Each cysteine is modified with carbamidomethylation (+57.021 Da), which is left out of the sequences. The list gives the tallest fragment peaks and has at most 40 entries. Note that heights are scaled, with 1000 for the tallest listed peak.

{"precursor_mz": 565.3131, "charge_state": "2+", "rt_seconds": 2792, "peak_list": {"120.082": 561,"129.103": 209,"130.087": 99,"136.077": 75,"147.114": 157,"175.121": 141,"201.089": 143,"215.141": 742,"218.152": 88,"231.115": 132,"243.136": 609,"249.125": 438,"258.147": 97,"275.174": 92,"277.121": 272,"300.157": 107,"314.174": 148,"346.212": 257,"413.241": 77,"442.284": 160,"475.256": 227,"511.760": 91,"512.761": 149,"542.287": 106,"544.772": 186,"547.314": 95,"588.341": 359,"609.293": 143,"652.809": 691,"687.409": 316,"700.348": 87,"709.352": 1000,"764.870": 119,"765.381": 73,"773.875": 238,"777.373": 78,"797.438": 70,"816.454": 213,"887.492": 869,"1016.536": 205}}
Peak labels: {"y1-H2O": 129.103, "y1-NH3": 130.087, "y1": 147.114, "int(EA)": 201.089, "a2": 215.141, "b2": 243.136, "y2-NH3": 258.147, "y2": 275.174, "int(AEV)": 300.157, "b3": 314.174, "y3": 346.212, "int(AEVL)": 413.241, "y4": 475.256, "b5": 542.287, "y5": 588.341, "y6": 687.409, "y7": 816.454, "y8": 887.492, "y9": 1016.536}
First choice: LEAEVLEAQK
Estimated probability: 99%
Modifications: none | Elemental formula: C49H84N12O18 | Monoisotopic mass: 1128.6027 Da | Error: +8.0 ppm | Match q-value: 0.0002

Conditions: The peptides result from digestion with trypsin. These are HCD spectra acquired on Orbitrap Fusion Lumos.